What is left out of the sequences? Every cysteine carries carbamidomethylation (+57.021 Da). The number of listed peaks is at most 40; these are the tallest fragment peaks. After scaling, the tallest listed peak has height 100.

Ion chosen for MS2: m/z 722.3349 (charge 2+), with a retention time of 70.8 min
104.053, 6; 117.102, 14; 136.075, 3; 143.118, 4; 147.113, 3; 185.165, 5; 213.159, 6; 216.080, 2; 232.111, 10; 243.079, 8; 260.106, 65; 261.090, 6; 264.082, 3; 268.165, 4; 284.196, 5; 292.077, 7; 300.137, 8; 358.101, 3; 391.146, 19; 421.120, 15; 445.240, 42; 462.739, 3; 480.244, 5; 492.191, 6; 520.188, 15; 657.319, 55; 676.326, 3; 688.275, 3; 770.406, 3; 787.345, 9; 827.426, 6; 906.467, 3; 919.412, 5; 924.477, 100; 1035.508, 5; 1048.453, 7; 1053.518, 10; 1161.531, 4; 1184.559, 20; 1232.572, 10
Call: VCMEPGIPDPNSK 99%
Modified residues: only the fixed ones | Elemental formula: C60H98N16O21S2 | Calculated mass: 1442.6534 Da | Error: +1.3 ppm | Precursor neutral mass: 1442.655 Da
Marked peaks:
104.053, 6 Imm-M; 117.102, 14 none; 136.075, 3 none; 143.118, 4 none; 147.113, 3 y1; 185.165, 5 none; 213.159, 6 none; 216.080, 2 none; 232.111, 10 a2; 243.079, 8 int(ME-H2O); 260.106, 65 b2; 261.090, 6 int(ME); 264.082, 3 int(CM-CO); 268.165, 4 int(PGI); 284.196, 5 none; 292.077, 7 int(CM); 300.137, 8 none; 358.101, 3 none; 391.146, 19 b3; 421.120, 15 int(CME); 445.240, 42 y4; 462.739, 3 y9++; 480.244, 5 int(PGIPD); 492.191, 6 a4; 520.188, 15 b4; 657.319, 55 y6; 676.326, 3 none; 688.275, 3 none; 770.406, 3 y7; 787.345, 9 b7; 827.426, 6 y8; 906.467, 3 y9-H2O; 919.412, 5 none; 924.477, 100 y9; 1035.508, 5 y10-H2O; 1048.453, 7 none; 1053.518, 10 y10; 1161.531, 4 none; 1184.559, 20 y11; 1232.572, 10 none
Another precursor seems to contribute: IVALENEADDVTR [z=2] - 213.159 -> b2, 284.196 -> b3, 676.326 -> y6, 919.412 -> y8, 1048.453 -> y9, 1161.531 -> y10, 1232.572 -> y11

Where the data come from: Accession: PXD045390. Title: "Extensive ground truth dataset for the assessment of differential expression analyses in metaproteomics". The sample was digested using trypsin. MS instrument: Orbitrap Exploris 480 | fragmentation: HCD.